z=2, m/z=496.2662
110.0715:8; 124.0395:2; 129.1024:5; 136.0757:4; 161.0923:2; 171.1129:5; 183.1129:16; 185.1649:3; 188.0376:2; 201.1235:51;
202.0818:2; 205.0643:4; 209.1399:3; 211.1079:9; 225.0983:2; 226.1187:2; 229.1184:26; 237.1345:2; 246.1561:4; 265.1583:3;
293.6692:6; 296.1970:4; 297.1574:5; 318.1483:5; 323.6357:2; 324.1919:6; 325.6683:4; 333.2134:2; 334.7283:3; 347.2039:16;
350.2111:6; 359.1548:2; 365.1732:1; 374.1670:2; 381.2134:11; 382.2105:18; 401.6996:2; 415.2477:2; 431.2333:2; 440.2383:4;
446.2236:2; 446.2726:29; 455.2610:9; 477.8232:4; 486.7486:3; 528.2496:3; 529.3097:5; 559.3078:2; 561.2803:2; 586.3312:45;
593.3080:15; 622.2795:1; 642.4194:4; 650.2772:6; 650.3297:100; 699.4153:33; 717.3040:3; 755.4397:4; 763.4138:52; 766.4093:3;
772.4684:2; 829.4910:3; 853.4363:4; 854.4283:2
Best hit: EVIGM[+15.9949]VTRA
Confidence: 0.99
Modifications: oxidation on M5 | Formula: C41H74N12O14S | Monoisotopic mass: 990.5168 Da | Precursor error: +1.0 ppm | Intensity explained: 78% | Bonds covered: 6 of 8 | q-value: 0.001 | Protein: Nuclear receptor subfamily 1 group D member 2 (NR1D2, Q14995) | Location: 252-260
Identified fragments:
110.0715:8 (unknown); 124.0395:2 (unknown); 129.1024:5 (unknown); 136.0757:4 (unknown); 161.0923:2 (unknown); 171.1129:5 (internal-IG); 183.1129:16 (unknown); 185.1649:3 (unknown); 188.0376:2 (unknown); 201.1235:51 (a2);
202.0818:2 (unknown); 205.0643:4 (internal-GM[+15.9949]); 209.1399:3 (unknown); 211.1079:9 (b2-H2O); 225.0983:2 (unknown); 226.1187:2 (unknown); 229.1184:26 (b2); 237.1345:2 (unknown); 246.1561:4 (y2); 265.1583:3 (y5-CH4SO++);
293.6692:6 (y6-CH4SO++); 296.1970:4 (unknown); 297.1574:5 (y5++); 318.1483:5 (internal-IGM[+15.9949]); 323.6357:2 (unknown); 324.1919:6 (b3-H2O); 325.6683:4 (y6++); 333.2134:2 (unknown); 334.7283:3 (unknown); 347.2039:16 (y3);
350.2111:6 (y7-CH4SO++); 359.1548:2 (unknown); 365.1732:1 (unknown); 374.1670:2 (unknown); 381.2134:11 (b4-H2O); 382.2105:18 (y7++); 401.6996:2 (unknown); 415.2477:2 (unknown); 431.2333:2 (unknown); 440.2383:4 (unknown);
446.2236:2 (unknown); 446.2726:29 (y4); 455.2610:9 (unknown); 477.8232:4 (unknown); 486.7486:3 (unknown); 528.2496:3 (b5-H2O); 529.3097:5 (y5-CH4SO); 559.3078:2 (unknown); 561.2803:2 (unknown); 586.3312:45 (y6-CH4SO);
593.3080:15 (y5); 622.2795:1 (unknown); 642.4194:4 (unknown); 650.2772:6 (unknown); 650.3297:100 (y6); 699.4153:33 (y7-CH4SO); 717.3040:3 (unknown); 755.4397:4 (unknown); 763.4138:52 (y7); 766.4093:3 (unknown);
772.4684:2 (unknown); 829.4910:3 (unknown); 853.4363:4 (unknown); 854.4283:2 (unknown)

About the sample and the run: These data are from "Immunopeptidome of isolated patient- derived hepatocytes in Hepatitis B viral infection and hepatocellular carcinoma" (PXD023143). Derived from Homo sapiens. Recorded for this sample: extract: HLA-I bound peptides (immunoprecipitation). There was no protease digestion in this experiment. Setup: Orbitrap Fusion Lumos, HCD.